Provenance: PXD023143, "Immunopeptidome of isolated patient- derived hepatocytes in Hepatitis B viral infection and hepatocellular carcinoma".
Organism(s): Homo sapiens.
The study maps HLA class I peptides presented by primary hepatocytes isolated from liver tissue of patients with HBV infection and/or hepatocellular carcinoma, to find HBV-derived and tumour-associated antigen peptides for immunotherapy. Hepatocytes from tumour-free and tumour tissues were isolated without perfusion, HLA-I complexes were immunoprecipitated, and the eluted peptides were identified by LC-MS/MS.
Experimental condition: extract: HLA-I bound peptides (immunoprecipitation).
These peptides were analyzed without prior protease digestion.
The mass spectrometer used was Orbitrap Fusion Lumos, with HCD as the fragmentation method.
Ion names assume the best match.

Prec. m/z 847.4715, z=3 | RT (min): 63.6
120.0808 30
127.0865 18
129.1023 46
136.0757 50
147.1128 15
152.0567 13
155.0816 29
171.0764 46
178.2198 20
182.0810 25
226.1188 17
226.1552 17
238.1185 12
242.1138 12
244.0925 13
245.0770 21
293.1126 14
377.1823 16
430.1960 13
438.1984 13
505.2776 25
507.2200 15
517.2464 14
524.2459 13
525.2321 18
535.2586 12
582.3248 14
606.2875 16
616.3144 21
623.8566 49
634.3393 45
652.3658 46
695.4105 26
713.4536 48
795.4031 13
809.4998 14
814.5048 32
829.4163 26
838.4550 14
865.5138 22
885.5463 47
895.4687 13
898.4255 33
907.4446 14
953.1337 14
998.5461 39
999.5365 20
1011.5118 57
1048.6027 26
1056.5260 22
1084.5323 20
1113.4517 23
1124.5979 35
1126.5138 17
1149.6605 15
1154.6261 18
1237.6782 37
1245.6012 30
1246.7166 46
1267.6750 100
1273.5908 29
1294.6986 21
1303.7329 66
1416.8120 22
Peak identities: 1303.7329 y12; 1011.5118 b9; 136.0757 immonium Y; 623.8566 y11++; 713.4536 y6; 885.5463 y8; 1246.7166 y11; 129.1023 y1-H2O; 652.3658 y12++; 1237.6782 b11; 1124.5979 b10; 898.4255 b8; 814.5048 y7; 1048.6027 y9; 695.4105 int PKDQLL; 1416.8120 y13; 1294.6986 b12; 1149.6605 y10; 147.1128 y1; 582.3248 int PKDQL; 430.1960 b4
Peptide: VSQDPKDQLLLGPTYATPKVLEK [99%]
Modifications: none | Calculated monoisotopic mass: 2539.3898 Da | Mass error: +1.1 ppm | Explained intensity: 44% | Backbone bonds with an ion: 12 of 22 | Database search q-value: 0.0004 | Protein's organism: Homo sapiens